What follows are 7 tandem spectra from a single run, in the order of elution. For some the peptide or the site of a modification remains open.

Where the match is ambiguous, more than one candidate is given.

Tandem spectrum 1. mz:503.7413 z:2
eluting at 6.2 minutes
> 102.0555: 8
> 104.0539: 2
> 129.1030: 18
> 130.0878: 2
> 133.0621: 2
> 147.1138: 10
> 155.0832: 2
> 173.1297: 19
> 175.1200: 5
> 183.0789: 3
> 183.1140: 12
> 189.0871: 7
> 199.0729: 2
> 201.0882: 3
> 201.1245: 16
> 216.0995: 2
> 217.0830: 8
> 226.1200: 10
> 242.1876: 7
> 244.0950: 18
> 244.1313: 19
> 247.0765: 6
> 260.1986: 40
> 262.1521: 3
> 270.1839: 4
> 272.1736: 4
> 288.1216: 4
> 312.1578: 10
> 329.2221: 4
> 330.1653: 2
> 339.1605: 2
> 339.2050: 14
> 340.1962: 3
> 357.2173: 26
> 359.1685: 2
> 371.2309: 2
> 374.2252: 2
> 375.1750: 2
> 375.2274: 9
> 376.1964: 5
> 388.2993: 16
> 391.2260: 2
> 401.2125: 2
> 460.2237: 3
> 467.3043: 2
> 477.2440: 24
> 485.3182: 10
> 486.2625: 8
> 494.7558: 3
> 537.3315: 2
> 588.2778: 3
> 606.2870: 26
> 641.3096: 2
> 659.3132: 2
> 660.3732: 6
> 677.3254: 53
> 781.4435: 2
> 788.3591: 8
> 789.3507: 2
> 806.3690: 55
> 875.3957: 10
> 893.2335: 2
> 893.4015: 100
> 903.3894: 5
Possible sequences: {"ISEAETNSR": "90%"}
Modified residues: none
Cleavages seen: 8 of 8
Protein: Methyl-accepting chemotaxis protein (C3Y92_15745, A0A4P6HPI9)
Precursor neutral mass: 1005.468 Da
Peak identities:
102.0555 imm(E)
173.1297 a(2)
175.1200 y(1)
183.0789 internal EA-H2O
183.1140 b(2)-H2O
189.0871 internal SE-CO
199.0729 internal SE-H2O
201.0882 internal EA
201.1245 b(2)
216.0995 internal TN
217.0830 internal SE
262.1521 y(2)
288.1216 internal SEA
312.1578 b(3)-H2O
330.1653 b(3)
359.1685 y(3)-NH3
376.1964 y(3)
477.2440 y(4)
588.2778 y(5)-H2O
606.2870 y(5)
659.3132 y(6)-H2O
677.3254 y(6)
788.3591 y(7)-H2O
806.3690 y(7)
875.3957 y(8)-H2O
893.4015 y(8)

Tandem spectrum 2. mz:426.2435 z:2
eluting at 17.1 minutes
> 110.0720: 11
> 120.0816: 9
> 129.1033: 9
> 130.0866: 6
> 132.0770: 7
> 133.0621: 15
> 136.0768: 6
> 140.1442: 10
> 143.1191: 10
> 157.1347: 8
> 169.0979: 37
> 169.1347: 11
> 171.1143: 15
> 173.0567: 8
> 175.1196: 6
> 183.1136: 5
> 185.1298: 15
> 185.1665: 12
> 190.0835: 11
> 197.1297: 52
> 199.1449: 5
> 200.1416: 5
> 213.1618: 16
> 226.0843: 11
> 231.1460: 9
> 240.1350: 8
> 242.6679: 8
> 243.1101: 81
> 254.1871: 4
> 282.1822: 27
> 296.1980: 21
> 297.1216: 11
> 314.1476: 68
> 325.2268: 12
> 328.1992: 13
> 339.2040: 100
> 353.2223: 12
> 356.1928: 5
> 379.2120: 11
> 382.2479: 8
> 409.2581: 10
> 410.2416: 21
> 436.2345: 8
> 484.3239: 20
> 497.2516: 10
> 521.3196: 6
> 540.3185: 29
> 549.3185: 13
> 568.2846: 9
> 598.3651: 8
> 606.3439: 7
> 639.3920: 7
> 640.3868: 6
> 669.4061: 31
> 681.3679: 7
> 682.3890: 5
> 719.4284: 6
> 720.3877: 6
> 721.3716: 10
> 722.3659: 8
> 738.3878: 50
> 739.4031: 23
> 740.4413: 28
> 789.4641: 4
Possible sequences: {"IGIAHGLGN": "99%"}
Modified residues: none
Cleavages seen: 7 of 8
Protein: NADH:ubiquinone oxidoreductase (C3Y92_00840, A0A4V0YQC9)
Precursor neutral mass: 850.472 Da
Peak identities:
110.0720 imm(H)
133.0621 y(1)
143.1191 a(2)
171.1143 b(2)
173.0567 y(2)-NH3
190.0835 y(2)
497.2516 y(5)
521.3196 a(6)
549.3185 b(6)
568.2846 y(6)
681.3679 y(7)
719.4284 b(8)
721.3716 y(8)-NH3
738.3878 y(8)

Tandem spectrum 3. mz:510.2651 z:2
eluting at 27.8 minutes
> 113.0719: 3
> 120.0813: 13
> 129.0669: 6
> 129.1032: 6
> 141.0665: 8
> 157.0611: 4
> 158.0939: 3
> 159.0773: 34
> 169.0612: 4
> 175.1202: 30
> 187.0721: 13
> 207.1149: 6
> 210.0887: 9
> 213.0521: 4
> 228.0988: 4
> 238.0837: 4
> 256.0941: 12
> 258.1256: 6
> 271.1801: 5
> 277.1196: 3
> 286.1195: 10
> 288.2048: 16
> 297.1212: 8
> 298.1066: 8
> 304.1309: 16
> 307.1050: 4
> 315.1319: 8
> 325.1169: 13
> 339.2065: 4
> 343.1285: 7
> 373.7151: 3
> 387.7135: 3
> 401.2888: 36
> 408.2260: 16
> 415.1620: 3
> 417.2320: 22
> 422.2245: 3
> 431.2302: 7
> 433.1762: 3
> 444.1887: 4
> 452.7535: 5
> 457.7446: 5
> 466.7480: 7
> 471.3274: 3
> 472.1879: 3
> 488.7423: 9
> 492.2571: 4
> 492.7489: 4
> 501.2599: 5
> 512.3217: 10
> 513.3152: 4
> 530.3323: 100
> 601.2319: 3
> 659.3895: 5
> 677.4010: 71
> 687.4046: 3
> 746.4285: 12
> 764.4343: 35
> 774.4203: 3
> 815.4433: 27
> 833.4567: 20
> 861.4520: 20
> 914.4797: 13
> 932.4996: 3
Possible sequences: {"DAS[Dehydrated]SFELIR": "80%", "DASS[Dehydrated]FELIR": "5%"}
The fragments leave the site open.
Protein: UDP-glucose 6-dehydrogenase (C3Y92_12650, A0A4P6I2H5)
Precursor neutral mass: 1018.516 Da
Peak identities (top candidate):
113.0719 internal AS[Dehydrated]-CO
120.0813 imm(F)
129.0669 internal S[Dehydrated]S-CO
141.0665 internal AS[Dehydrated]
157.0611 internal S[Dehydrated]S
158.0939 y(1)-NH3
159.0773 a(2)
169.0612 b(2)-H2O
175.1202 y(1)
187.0721 b(2)
228.0988 a(3)
238.0837 b(3)-H2O
256.0941 b(3)
271.1801 y(2)-NH3
277.1196 internal FE
286.1195 internal S[Dehydrated]SF-H2O
288.2048 y(2)
304.1309 internal S[Dehydrated]SF
315.1319 a(4)
325.1169 b(4)-H2O
339.2065 y(5)²⁺
343.1285 b(4)
373.7151 y(6)-H2O²⁺
401.2888 y(3)
408.2260 y(7)-H2O²⁺
417.2320 y(7)²⁺
433.1762 internal S[Dehydrated]SFE
452.7535 y(8)²⁺
472.1879 b(5)-H2O
501.2599 parent-H2O²⁺
512.3217 y(4)-H2O
530.3323 y(4)
601.2319 b(6)-H2O
659.3895 y(5)-H2O
677.4010 y(5)
746.4285 y(6)-H2O
764.4343 y(6)
815.4433 y(7)-H2O
833.4567 y(7)

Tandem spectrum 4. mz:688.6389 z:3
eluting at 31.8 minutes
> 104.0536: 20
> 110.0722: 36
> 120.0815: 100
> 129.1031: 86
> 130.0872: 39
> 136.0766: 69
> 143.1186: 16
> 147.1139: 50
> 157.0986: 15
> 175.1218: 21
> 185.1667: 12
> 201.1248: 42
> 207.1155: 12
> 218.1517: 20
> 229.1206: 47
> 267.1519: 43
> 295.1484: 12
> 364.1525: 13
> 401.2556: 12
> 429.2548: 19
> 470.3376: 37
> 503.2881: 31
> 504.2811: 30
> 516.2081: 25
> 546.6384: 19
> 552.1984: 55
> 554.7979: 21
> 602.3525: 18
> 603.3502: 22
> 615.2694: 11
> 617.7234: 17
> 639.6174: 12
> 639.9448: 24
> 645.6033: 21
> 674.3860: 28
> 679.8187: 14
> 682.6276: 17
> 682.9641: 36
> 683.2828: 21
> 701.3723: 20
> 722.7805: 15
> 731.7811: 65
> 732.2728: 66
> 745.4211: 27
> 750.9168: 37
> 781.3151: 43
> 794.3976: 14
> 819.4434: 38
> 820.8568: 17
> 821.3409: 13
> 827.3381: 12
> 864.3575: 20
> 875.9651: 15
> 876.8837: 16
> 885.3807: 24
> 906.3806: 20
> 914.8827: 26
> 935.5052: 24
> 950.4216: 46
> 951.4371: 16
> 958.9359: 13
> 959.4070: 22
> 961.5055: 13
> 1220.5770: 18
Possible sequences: {"FFEHNFQDMLDVPSTAK with a calcium ion in place of two protons (+37.947 Da); the site is not settled": "90%"}
Protein: NADH:ubiquinone oxidoreductase (C3Y92_00840, A0A4V0YQC9)
Precursor neutral mass: 2062.895 Da
Peak identities:
104.0536 imm(M)
110.0722 imm(H)
120.0815 imm(F)
129.1031 y(1)-H2O
130.0872 y(1)-NH3
147.1139 y(1)
201.1248 y(2)-NH3
218.1517 y(2)
229.1206 internal LD
267.1519 a(2)
295.1484 b(2)
503.2881 y(5)
552.1984 b(8)²⁺
602.3525 y(6)
617.7234 b(9)²⁺
639.6174 y(16)³⁺
682.6276 parent-H2O³⁺
682.9641 parent-NH3³⁺
722.7805 b(11)-H2O²⁺
731.7811 b(11)²⁺
781.3151 b(12)²⁺
820.8568 y(14)²⁺
821.3409 b(13)-NH3²⁺
864.3575 b(14)-H2O²⁺
876.8837 y(15)-NH3²⁺
885.3807 y(15)²⁺
914.8827 b(15)-H2O²⁺
950.4216 b(7)
958.9359 y(16)²⁺
959.4070 b(16)²⁺
961.5055 y(9)

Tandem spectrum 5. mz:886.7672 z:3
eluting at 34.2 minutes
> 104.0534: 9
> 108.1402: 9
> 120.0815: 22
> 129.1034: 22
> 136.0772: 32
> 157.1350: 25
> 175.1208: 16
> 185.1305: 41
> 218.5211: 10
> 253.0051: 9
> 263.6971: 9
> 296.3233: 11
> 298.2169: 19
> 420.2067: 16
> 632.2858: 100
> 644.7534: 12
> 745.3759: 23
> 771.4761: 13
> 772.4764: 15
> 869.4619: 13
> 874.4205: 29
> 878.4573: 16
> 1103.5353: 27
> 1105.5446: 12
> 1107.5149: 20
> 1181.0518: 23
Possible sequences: {"ALIFDDATMGKEYVTQEIPDNMR with an M+1 precursor": "90%"}
Modified residues: none
Cleavages seen: 8 of 22
Protein: Elongation factor G (fusA, A0A4P6HNU5)
Precursor neutral mass: 2657.280 Da (M+1 peak)
Peak identities:
104.0534 imm(M)
120.0815 imm(F)
136.0772 imm(Y)
157.1350 a(2)
175.1208 y(1)
185.1305 b(2)
298.2169 b(3)
420.2067 y(3)
632.2858 y(5)
745.3759 y(6)
874.4205 y(7)
1103.5353 y(9)

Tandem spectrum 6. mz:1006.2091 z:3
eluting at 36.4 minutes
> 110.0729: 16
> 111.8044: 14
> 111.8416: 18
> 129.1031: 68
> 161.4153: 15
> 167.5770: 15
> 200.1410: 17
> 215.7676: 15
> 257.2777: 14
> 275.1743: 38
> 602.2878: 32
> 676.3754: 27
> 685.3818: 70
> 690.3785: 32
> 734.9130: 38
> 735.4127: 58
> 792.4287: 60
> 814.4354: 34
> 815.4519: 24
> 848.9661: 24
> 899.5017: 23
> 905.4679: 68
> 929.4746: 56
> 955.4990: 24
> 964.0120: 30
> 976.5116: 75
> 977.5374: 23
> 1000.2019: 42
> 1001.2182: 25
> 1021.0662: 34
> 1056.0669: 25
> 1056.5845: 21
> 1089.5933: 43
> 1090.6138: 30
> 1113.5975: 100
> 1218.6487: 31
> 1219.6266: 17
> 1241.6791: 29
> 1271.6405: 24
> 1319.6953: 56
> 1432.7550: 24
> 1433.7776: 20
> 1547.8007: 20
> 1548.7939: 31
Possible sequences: {"TTRQDVLDALKQVDLTELASQSQSIGAK with an M+1 precursor": "99%"}
Modified residues: none
Cleavages seen: 15 of 27
Protein: ATPase (C3Y92_05965, A0A4P6HI36)
Precursor neutral mass: 3015.605 Da (M+1 peak)
Peak identities:
129.1031 y(1)-H2O
200.1410 y(2)-H2O
275.1743 y(3)
602.2878 b(5)
676.3754 b(12)-H2O²⁺
685.3818 b(12)²⁺
690.3785 y(7)
734.9130 b(13)²⁺
735.4127 b(13)²⁺ iso1
792.4287 b(14)²⁺
814.4354 b(7)
848.9661 b(15)²⁺
899.5017 b(16)²⁺
905.4679 y(9)
929.4746 b(8)
955.4990 b(17)-NH3²⁺
964.0120 b(17)²⁺
976.5116 y(10)
1000.2019 parent-NH3³⁺
1056.0669 b(19)²⁺
1089.5933 y(11)
1113.5975 b(10)
1218.6487 y(12)
1241.6791 b(11)
1319.6953 y(13)
1432.7550 y(14)
1547.8007 y(15)
1548.7939 y(15) iso1

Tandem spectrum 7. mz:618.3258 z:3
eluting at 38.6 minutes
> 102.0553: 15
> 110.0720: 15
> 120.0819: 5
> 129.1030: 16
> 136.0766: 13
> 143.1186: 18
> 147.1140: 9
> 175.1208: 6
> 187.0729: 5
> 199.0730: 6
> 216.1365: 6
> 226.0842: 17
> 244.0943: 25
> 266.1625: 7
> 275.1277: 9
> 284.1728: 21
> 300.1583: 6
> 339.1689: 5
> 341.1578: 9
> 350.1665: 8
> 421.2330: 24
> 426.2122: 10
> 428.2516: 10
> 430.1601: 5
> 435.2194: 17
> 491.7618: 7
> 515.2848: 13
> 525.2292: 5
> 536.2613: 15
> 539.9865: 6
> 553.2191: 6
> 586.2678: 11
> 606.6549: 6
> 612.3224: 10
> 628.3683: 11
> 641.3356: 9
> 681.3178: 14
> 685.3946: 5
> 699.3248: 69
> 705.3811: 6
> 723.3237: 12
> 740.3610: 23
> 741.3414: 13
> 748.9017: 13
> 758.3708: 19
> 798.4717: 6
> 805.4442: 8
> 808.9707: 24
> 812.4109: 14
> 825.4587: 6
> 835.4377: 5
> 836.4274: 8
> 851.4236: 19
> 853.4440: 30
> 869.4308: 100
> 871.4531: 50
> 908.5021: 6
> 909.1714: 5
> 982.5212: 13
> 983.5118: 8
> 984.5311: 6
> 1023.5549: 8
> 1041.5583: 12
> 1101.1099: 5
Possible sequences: {"ENLSKGELIGIYDHHK": "99%"}
Modified residues: none
Cleavages seen: 13 of 15
Protein: inorganic diphosphatase (C3Y92_11915, A0A4P6HRG7)
Precursor neutral mass: 1851.956 Da
Peak identities:
102.0553 a(1)
110.0720 imm(H)
129.1030 y(1)-H2O
136.0766 imm(Y)
147.1140 y(1)
187.0729 internal GE
216.1365 internal SK
226.0842 b(2)-H2O
244.0943 b(2)
266.1625 y(2)-H2O
275.1277 internal HH
284.1728 y(2)
300.1583 internal GEL
339.1689 b(3)-H2O
341.1578 y(5)-H2O²⁺
350.1665 y(5)²⁺
421.2330 y(3)
426.2122 y(7)-H2O²⁺
428.2516 internal KGEL
435.2194 y(7)²⁺
491.7618 y(8)²⁺
536.2613 y(4)
553.2191 internal YDHH
612.3224 parent-H2O³⁺
641.3356 y(11)²⁺
681.3178 y(5)-H2O
699.3248 y(5)
705.3811 y(12)²⁺
740.3610 b(7)-H2O
741.3414 b(7)-NH3
748.9017 y(13)²⁺
758.3708 b(7)
805.4442 y(14)²⁺
812.4109 y(6)
851.4236 y(7)-H2O
853.4440 b(8)-H2O
869.4308 y(7)
871.4531 b(8)
982.5212 y(8)
1023.5549 b(10)-H2O
1041.5583 b(10)

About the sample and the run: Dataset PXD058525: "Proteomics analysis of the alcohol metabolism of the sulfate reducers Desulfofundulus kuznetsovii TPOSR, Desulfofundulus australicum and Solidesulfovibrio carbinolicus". Label-free proteomics of sulfate-reducing bacteria grown on different alcohols as electron donors, with lactate as a non-alcohol control, to identify the alcohol dehydrogenases and aldehyde oxidoreductases used. Desulfofundulus kuznetsovii TPOSR was grown on methanol, ethanol, propanediols, butanol, pentanol and heptanol, with and without cobalt and vitamin B12. Desulfofundulus australicum and Solidesulfovibrio carbinolicus were grown on methanol, ethanol and lactate, in biological triplicates. The sample: material: cells; genotype: wild type; treatment: electron donor: ethanol; dose: 20 mM; medium: sulfate basal medium with cobalt and vitamin B12; time: mid-exponential phase. Cleaved with trypsin. Acquisition: HCD on Orbitrap Exploris 480.